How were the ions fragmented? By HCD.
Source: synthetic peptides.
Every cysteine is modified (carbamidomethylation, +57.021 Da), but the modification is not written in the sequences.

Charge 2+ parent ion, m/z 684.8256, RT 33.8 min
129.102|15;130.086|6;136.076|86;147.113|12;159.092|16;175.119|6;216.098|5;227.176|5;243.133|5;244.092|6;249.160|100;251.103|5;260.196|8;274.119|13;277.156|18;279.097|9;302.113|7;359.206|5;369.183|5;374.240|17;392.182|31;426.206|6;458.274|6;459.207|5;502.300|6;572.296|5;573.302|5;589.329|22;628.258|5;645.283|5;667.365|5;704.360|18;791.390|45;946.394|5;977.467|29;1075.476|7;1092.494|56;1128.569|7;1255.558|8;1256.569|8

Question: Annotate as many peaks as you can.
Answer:
147.113 → y1 +K
260.196 → y2 +L
374.240 → y3 +N
502.300 → y4 +Q
589.329 → y5 +S
704.360 → y6 +D
791.390 → y7 +S
977.467 → y8 +W
1092.494 → y9 +D
1255.558 → y10 +Y
277.156 → b2 +LY
392.182 → b3 +D
129.102 → y1-H2O
130.086 → y1-NH3
1075.476 → y9-NH3
249.160 → a2
216.098 → int. SQ
251.103 → int. YD-CO
274.119 → int. WS
279.097 → int. YD
302.113 → int. DW
136.076 → imm Y
159.092 → imm W
1256.569 → y10 isotope

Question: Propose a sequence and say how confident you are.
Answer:
* LYDWSDSQNLK | 99%

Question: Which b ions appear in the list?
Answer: b2 and b3.

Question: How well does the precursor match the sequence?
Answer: The computed m/z is 684.8251; the error is therefore +0.7 ppm.